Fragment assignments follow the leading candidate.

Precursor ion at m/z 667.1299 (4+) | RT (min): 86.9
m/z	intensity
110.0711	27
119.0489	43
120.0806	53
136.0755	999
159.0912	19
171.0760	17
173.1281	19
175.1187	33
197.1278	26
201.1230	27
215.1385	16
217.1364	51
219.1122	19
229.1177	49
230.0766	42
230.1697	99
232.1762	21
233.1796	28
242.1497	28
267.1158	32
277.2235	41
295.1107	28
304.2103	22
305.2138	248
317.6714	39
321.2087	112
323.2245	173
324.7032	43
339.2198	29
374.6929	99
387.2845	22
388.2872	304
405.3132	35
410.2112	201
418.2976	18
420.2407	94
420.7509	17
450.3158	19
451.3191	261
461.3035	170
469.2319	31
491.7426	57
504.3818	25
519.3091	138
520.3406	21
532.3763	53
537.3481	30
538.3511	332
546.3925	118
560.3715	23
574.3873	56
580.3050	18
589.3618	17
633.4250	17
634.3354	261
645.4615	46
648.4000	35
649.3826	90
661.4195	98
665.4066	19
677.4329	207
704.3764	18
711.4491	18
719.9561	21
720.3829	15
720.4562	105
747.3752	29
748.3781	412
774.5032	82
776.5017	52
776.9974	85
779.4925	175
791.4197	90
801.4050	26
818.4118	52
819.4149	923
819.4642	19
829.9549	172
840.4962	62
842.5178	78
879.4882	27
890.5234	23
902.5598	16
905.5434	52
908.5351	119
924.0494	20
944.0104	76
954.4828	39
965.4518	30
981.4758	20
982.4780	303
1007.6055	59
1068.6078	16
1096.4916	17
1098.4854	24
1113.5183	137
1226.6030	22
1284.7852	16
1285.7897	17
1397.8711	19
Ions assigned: y1 +K(tmtpro) (451.3191), y2 +S (538.3511), y4 +LQ (779.4925), y5 +E (908.5351), y6 +V (1007.6055), y7 2+ +K(tmtpro) (720.4562), y8 2+ +I (776.9974), y9 2+ +M (842.5178), y10 2+ +Y (924.0494), b1 +(tmtpro)-D (420.2407), b2 +V (519.3091), b3 +D (634.3354), b4 +N (748.3781), b5 +A (819.4149), b6 +Y (982.4780), b7 +M (1113.5183), b8 +I (1226.6030), b9 2+ +K(tmtpro) (829.9549), b10 2+ +V (879.4882), b11 2+ +E (944.0104), y2-H2O (520.3406), y3-H2O (648.4000), y3-NH3 (649.3826), y3-H2O 2+ (324.7032), y5-H2O (890.5234), y7-H2O 2+ (711.4491), b5-H2O (801.4050), b6-NH3 (965.4518), b7-NH3 (1096.4916), a4 (720.3829), a5 (791.4197), a6 (954.4828), internal VE-CO (201.1230), internal VE (229.1177), internal DN (230.0766), internal LQ (242.1497), internal YM-CO (267.1158), internal YM (295.1107), internal K(tmtpro)V-CO (504.3818), internal K(tmtpro)V (532.3763), internal IK(tmtpro) (546.3925), internal IK(tmtpro)V (645.4615), internal K(tmtpro)VE (661.4195), internal MIK(tmtpro) (677.4329), internal IK(tmtpro)VE (774.5032), internal MIK(tmtpro)V (776.5017), internal YMIK(tmtpro) (840.4962), Imm-Y (136.0755), cleaved tag (305.2138)
Leading candidate: (tmtpro)-DVDNAYMIK(tmtpro)VELQSK(tmtpro) (very high, 99%)
Formula: C100[13C]21H200N22[15N]6O35S; Monoisotopic mass: 2664.4978 Da; Precursor mass error: -2.7 ppm; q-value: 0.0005; From protein: Keratin, type II cytoskeletal 2 epidermal (KRT2, P35908); Organism: Homo sapiens; Precursor neutral mass: 2664.490 Da

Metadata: In terms of species, the sample is from Homo sapiens. Digested with trypsin. MS2 spectra: HCD, acquired on Orbitrap Exploris 480.